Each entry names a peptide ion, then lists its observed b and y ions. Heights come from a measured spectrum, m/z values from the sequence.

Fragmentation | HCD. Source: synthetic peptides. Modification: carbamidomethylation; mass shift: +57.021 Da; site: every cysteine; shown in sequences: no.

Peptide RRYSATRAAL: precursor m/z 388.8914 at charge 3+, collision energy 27
132.102 779 y1
157.108 360 b2^2+
203.139 253 y2
238.640 91 b3^2+
282.156 122 b4^2+
317.675 99 b5^2+
426.732 60 y8^2+
430.277 151 y4
446.249 49 b7^2+
504.783 152 y9^2+
531.325 999 y5
602.362 676 y6
689.394 448 y7
852.457 279 y8

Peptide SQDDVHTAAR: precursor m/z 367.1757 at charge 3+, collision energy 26
175.119 198 y1
216.098 259 b2
246.156 33 y2
278.154 614 y5^2+
317.193 184 y3
327.688 392 y6^2+
385.201 208 y7^2+
418.241 643 y4
442.715 999 y8^2+
506.744 34 y9^2+
555.300 429 y5

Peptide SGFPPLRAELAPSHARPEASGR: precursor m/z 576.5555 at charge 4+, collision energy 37
145.061 31 b2
175.119 67 y1
258.140 12 y7^3+
292.129 29 b3
388.867 27 y11^3+
390.210 27 y4
422.225 34 y8^2+
490.755 39 y9^2+
534.271 40 y10^2+
563.306 21 b16^3+
568.968 17 y16^3+
582.797 191 y11^2+
606.662 36 y17^3+
616.305 76 y6
618.316 50 y12^2+
639.013 733 y18^3+
671.364 999 y19^3+
674.858 37 y13^2+
720.387 43 y20^3+
739.394 56 y21^3+
774.898 36 y15^2+